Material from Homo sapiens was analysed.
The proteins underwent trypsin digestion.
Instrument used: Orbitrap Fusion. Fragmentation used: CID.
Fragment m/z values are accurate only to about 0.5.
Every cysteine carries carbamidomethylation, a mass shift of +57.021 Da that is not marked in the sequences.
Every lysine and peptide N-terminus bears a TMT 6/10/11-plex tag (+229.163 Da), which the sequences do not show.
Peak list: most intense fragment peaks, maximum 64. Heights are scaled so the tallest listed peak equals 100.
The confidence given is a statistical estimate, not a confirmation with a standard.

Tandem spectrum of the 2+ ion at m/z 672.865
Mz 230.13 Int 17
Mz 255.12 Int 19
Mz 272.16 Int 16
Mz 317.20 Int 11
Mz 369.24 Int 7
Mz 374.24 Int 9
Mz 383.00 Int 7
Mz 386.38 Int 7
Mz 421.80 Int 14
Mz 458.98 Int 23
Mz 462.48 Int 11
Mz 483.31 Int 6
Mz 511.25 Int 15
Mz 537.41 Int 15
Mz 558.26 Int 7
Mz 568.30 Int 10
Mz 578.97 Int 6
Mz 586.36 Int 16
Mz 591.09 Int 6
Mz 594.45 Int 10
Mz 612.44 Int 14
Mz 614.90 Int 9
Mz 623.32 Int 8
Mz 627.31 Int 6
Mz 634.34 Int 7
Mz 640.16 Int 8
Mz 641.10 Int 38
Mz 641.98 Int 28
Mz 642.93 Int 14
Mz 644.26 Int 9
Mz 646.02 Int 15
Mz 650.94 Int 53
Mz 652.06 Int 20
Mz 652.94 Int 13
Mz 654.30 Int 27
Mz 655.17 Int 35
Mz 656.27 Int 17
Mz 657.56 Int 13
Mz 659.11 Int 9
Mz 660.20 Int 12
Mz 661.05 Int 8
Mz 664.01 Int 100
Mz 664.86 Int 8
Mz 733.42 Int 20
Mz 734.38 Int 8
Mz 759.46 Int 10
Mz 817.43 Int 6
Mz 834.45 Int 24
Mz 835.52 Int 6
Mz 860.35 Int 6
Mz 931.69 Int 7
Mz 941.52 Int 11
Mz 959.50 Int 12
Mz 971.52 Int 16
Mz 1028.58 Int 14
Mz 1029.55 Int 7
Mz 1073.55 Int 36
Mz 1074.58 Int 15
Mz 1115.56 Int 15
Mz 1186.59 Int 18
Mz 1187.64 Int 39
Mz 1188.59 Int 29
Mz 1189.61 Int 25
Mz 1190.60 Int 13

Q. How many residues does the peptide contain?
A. Length: 10 residues.

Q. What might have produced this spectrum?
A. SGHTFTVNPR - 99%

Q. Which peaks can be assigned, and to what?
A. 272.16 is y2; 386.38 is y3; 586.36 is y5; 733.42 is y6; 834.45 is y7; 971.52 is y8; 1028.58 is y9; 317.20 is b1; 374.24 is b2; 511.25 is b3; 612.44 is b4; 759.46 is b5; 860.35 is b6; 959.50 is b7; 1073.55 is b8; 537.41 is b8^2+; 255.12 is y2-17; 369.24 is y3-17; 568.30 is y5-18; 817.43 is y7-17; 941.52 is b7-18; 483.31 is a3; 664.01 is p-18^2+; 734.38 is y6 iso1; 835.52 is y7 iso1; 1029.55 is y9 iso1; 1074.58 is b8 iso1

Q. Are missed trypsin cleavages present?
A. Missed cleavages: none.

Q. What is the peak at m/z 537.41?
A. What appears at m/z 537.41 is b8^2+, namely the first 8 residues (SGHTFTVN), charge 2+.

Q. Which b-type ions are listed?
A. b1, b2, b3, b4, b5, b6, b7 and b8.